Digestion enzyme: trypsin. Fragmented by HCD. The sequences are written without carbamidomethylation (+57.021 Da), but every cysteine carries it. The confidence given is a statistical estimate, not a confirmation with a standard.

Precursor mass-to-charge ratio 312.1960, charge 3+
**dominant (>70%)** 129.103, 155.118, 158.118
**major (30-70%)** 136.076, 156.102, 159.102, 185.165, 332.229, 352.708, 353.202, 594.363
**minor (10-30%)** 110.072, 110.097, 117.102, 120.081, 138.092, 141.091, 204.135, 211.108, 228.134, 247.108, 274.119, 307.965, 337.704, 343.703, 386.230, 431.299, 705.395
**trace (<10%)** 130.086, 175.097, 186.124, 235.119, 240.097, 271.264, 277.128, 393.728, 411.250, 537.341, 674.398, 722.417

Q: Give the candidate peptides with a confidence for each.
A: LVQYVKGK
Probability: 0.99

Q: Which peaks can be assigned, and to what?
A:
  204.14 y_2
  332.23 y_3
  431.30 y_4
  594.36 y_5
  722.42 y_6
  411.25 y_7 2+
  129.10 y_1-H2O
  130.09 y_1-NH3
  186.12 y_2-H2O
  705.40 y_6-NH3
  353.20 y_6-NH3 2+
  386.23 b_7-NH3 2+
  185.17 a_2
  136.08 Imm-Y

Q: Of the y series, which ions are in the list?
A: y2, y3, y4, y5, y6 and y7.